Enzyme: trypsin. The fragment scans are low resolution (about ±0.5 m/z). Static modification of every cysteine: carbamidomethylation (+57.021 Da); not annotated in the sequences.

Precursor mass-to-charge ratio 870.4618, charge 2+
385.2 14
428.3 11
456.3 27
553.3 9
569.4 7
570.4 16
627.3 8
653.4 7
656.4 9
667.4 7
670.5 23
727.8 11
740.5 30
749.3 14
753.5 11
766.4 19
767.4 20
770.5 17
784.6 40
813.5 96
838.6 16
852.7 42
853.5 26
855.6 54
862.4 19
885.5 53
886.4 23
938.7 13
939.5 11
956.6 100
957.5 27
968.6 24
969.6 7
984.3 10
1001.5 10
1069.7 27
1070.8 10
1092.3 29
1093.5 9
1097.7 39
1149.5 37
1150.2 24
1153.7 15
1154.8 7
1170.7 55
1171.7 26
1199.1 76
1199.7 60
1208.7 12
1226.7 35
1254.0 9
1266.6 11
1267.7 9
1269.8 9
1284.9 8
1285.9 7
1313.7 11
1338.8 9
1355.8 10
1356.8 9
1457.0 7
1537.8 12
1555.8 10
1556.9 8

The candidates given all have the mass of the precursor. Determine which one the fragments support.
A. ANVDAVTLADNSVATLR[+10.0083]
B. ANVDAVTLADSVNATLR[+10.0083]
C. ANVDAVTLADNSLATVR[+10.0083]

(C)
The number of matched b and y ions is 14 for A, 11 for B and 18 for C.

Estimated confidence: 99%
Fragment assignments: {"385.2": "y3", "456.3": "y4", "553.3": "b6-NH3", "569.4": "y5", "570.4": "b6", "653.4": "b7-H2O", "656.4": "y6", "753.5": "y7-NH3", "766.4": "b8-H2O", "767.4": "b8-NH3", "770.5": "y7", "784.6": "b8", "838.6": "b9-NH3", "855.6": "b9", "885.5": "y8", "886.4": "y8 isotope", "956.6": "y9", "957.5": "y9 isotope", "1069.7": "y10", "1070.8": "y10 isotope", "1153.7": "y11-NH3 or b12-H2O", "1170.7": "y11", "1266.6": "b13-H2O", "1267.7": "b13-H2O isotope", "1269.8": "y12", "1284.9": "b13", "1285.9": "b13 isotope", "1355.8": "b14", "1356.8": "b14 isotope", "1537.8": "b16-H2O or y15-NH3", "1555.8": "b16", "1556.9": "b16 isotope"}